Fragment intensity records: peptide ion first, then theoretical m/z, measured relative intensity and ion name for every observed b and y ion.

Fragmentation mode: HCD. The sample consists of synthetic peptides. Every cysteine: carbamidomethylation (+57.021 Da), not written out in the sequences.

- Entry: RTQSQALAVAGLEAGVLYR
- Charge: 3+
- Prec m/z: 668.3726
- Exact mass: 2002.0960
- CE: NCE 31
> 175.119; 23 <y1>
> 301.156; 4 <b5++>
> 336.675; 27 <b6++>
> 338.182; 26 <y2>
> 386.215; 4 <b3>
> 393.217; 35 <b7++>
> 428.735; 81 <b8++>
> 451.266; 25 <y3>
> 478.270; 41 <b9++>
> 513.788; 27 <b10++>
> 542.299; 35 <b11++>
> 550.335; 16 <y4>
> 598.841; 4 <b12++>
> 601.305; 10 <b5>
> 607.356; 81 <y5>
> 663.362; 14 <b13++>
> 672.342; 44 <b6>
> 678.393; 78 <y6>
> 727.392; 6 <b15++>
> 785.426; 33 <b7>
> 807.436; 65 <y7>
> 856.464; 100 <b8>
> 873.481; 5 <y17++>
> 920.520; 16 <y8>
> 955.532; 29 <b9>
> 977.541; 80 <y9>
> 1026.569; 14 <b10>
> 1048.579; 39 <y10>
> 1083.591; 35 <b11>
> 1147.647; 8 <y11>
> 1196.675; 3 <b12>
> 1218.684; 4 <y12>

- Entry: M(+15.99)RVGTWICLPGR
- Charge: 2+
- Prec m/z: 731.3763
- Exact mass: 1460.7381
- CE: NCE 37
> 175.119; 100 <y1>
> 329.193; 86 <y3>
> 442.277; 33 <y4>
> 602.308; 50 <y5>
> 657.859; 59 <y11++>
> 715.392; 59 <y6>
> 747.361; 14 <b6>
> 860.445; 13 <b7>
> 901.471; 57 <y7>
> 1002.519; 33 <y8>
> 1059.540; 90 <y9>
> 1158.609; 79 <y10>

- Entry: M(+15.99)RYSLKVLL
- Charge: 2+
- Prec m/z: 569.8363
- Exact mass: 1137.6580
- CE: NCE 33
> 132.102; 6 <y1>
> 245.186; 43 <y2>
> 304.144; 3 <b2>
> 344.254; 2 <y3>
> 398.213; 14 <b6++>
> 447.747; 89 <b7++>
> 467.207; 2 <b3>
> 472.349; 2 <y4>
> 504.289; 36 <b8++>
> 554.239; 11 <b4>
> 667.323; 100 <b5>
> 795.418; 64 <b6>
> 894.487; 30 <b7>
> 1007.571; 1 <b8>

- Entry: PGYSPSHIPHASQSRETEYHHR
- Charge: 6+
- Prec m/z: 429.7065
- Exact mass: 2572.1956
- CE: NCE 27
> 155.081; 47 <b2>
> 156.593; 15 <y2++>
> 175.119; 58 <y1>
> 225.122; 21 <y3++>
> 306.654; 38 <y4++>
> 312.178; 59 <y2>
> 318.145; 16 <b3>
> 358.510; 24 <b10+++>
> 363.664; 39 <b7++>
> 371.175; 9 <y5++>
> 405.177; 52 <b4>
> 420.206; 29 <b8++>
> 449.237; 25 <y3>
> 468.732; 15 <b9++>
> 477.224; 47 <y11+++>
> 500.903; 99 <y12+++>
> 546.589; 53 <y13+++>
> 578.940; 100 <y14+++>
> 589.262; 12 <b6>
> 607.787; 17 <y9++>
> 654.642; 20 <b18+++>
> 671.816; 13 <y10++>
> 691.332; 14 <y17+++>
> 715.332; 46 <y11++>
> 726.321; 13 <b7>
> 750.851; 57 <y12++>
> 819.380; 18 <y13++>
> 867.906; 27 <y14++>

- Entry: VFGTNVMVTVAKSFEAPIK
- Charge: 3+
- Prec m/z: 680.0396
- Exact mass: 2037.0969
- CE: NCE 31
> 147.113; 40 <y1>
> 247.144; 52 <b2>
> 260.197; 8 <y2>
> 357.250; 30 <y3>
> 428.287; 24 <y4>
> 519.256; 7 <b5>
> 645.377; 11 <y12++>
> 710.897; 39 <y13++>
> 760.431; 24 <y14++>
> 791.430; 31 <y7>
> 817.453; 46 <y15++>
> 867.977; 24 <y16++>
> 896.487; 100 <y17++>
> 970.021; 44 <y18++>
> 990.562; 34 <y9>
> 1089.630; 19 <y10>
> 1190.678; 40 <y11>
> 1289.746; 25 <y12>
> 1420.787; 22 <y13>

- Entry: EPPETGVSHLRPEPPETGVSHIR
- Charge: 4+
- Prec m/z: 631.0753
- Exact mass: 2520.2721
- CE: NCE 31
> 175.119; 12 <y1>
> 227.103; 100 <b2>
> 256.651; 6 <y4++>
> 324.155; 8 <b3>
> 334.696; 7 <y6++>
> 385.219; 15 <y7++>
> 425.262; 7 <y3>
> 434.226; 11 <b12+++>
> 477.241; 4 <b13+++>
> 498.267; 4 <y9++>
> 509.591; 10 <b14+++>
> 512.294; 33 <y4>
> 546.793; 16 <y10++>
> 602.309; 27 <b11++>
> 611.362; 5 <y5>
> 650.836; 19 <b12++>
> 656.685; 6 <y18+++>
> 668.384; 18 <y6>
> 690.368; 19 <y19+++>
> 710.336; 9 <b7>
> 715.357; 7 <b13++>
> 733.382; 9 <y20+++>
> 737.892; 6 <y13++>
> 763.884; 15 <b14++>
> 765.733; 49 <y21+++>
> 769.432; 24 <y7>
> 794.434; 7 <y14++>
> 862.963; 9 <y15++>
> 898.474; 10 <y8>
> 906.479; 19 <y16++>
> 995.527; 11 <y9>
> 1035.048; 16 <y19++>
> 1099.569; 7 <y20++>

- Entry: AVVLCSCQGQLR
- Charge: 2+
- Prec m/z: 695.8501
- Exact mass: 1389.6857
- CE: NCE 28
> 171.113; 58 <b2>
> 175.119; 51 <y1>
> 270.181; 75 <b3>
> 288.203; 11 <y2>
> 383.265; 11 <b4>
> 416.262; 10 <y3>
> 473.283; 22 <y4>
> 504.721; 31 <y8++>
> 561.263; 30 <y9++>
> 601.342; 8 <y5>
> 610.797; 22 <y10++>
> 761.372; 16 <y6>
> 848.404; 66 <y7>
> 1008.435; 100 <y8>
> 1121.519; 58 <y9>
> 1216.581; 12 <b11>
> 1220.587; 24 <y10>

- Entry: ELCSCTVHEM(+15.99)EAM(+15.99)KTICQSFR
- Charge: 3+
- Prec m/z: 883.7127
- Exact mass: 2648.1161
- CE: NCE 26
> 175.119; 17 <y1>
> 243.134; 42 <b2>
> 403.165; 37 <b3>
> 409.219; 15 <y3>
> 520.271; 20 <y8++>
> 537.278; 11 <y4>
> 593.789; 12 <y9++>
> 629.308; 22 <y10++>
> 697.309; 63 <y5>
> 810.393; 40 <y6>
> 831.868; 29 <y13++>
> 900.397; 76 <y14++>
> 911.440; 90 <y7>
> 949.932; 39 <y15++>
> 1000.455; 47 <y16++>
> 1039.535; 34 <y8>
> 1080.471; 37 <y17++>
> 1116.445; 13 <b9>
> 1123.987; 100 <y18++>
> 1186.571; 12 <y9>
> 1204.002; 91 <y19++>

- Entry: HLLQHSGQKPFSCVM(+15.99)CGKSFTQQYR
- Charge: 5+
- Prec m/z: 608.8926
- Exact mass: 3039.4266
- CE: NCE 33
> 175.119; 89 <y1>
> 251.150; 56 <b2>
> 315.180; 48 <b5++>
> 338.182; 47 <y2>
> 358.696; 41 <b6++>
> 425.232; 32 <b11+++>
> 451.236; 26 <b8++>
> 466.241; 55 <y3>
> 492.293; 39 <b4>
> 594.299; 38 <y4>
> 637.344; 29 <b11++>
> 637.801; 41 <y10++>
> 695.347; 100 <y5>
> 711.319; 68 <y11++>
> 760.853; 72 <y12++>
> 810.409; 37 <b14++>
> 842.416; 43 <y6>
> 884.384; 40 <y14++>
> 929.448; 89 <y7>
> 1006.445; 79 <y16++>

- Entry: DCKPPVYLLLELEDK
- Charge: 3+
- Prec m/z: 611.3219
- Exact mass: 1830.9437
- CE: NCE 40
> 147.113; 27 <y1>
> 251.110; 4 <b4++>
> 262.140; 84 <y2>
> 276.065; 23 <b2>
> 299.636; 8 <b5++>
> 349.171; 4 <b6++>
> 391.182; 42 <y3>
> 404.160; 12 <b3>
> 430.702; 8 <b7++>
> 501.213; 28 <b4>
> 504.266; 76 <y4>
> 598.265; 5 <b5>
> 633.309; 65 <y5>
> 697.334; 47 <b6>
> 714.903; 3 <y12++>
> 746.393; 100 <y6>
> 859.477; 61 <y7>
> 860.397; 56 <b7>
> 972.561; 17 <y8>
> 973.481; 20 <b8>
> 1086.565; 4 <b9>
> 1135.625; 6 <y9>

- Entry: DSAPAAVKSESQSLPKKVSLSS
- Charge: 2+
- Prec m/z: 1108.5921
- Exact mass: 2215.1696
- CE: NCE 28
> 442.193; 8 <b5>
> 513.230; 28 <b6>
> 612.299; 25 <b7>
> 620.361; 19 <y6>
> 802.946; 15 <y15++>
> 827.426; 6 <b9>
> 845.509; 81 <y8>
> 852.481; 8 <y16++>
> 862.963; 62 <b17++>
> 887.999; 11 <y17++>
> 912.497; 100 <b18++>
> 956.013; 31 <b19++>
> 956.468; 20 <b10>
> 958.593; 11 <y9>
> 972.044; 93 <y19++>
> 1007.563; 21 <y20++>
> 1012.555; 95 <b20++>
> 1043.500; 4 <b11>
> 1045.625; 11 <y10>
> 1051.079; 73 <y21++>
> 1056.071; 56 <b21++>
> 1258.591; 6 <b13>
> 1260.716; 6 <y12>
> 1371.675; 20 <b14>
> 1389.758; 4 <y13>
> 1476.790; 11 <y14>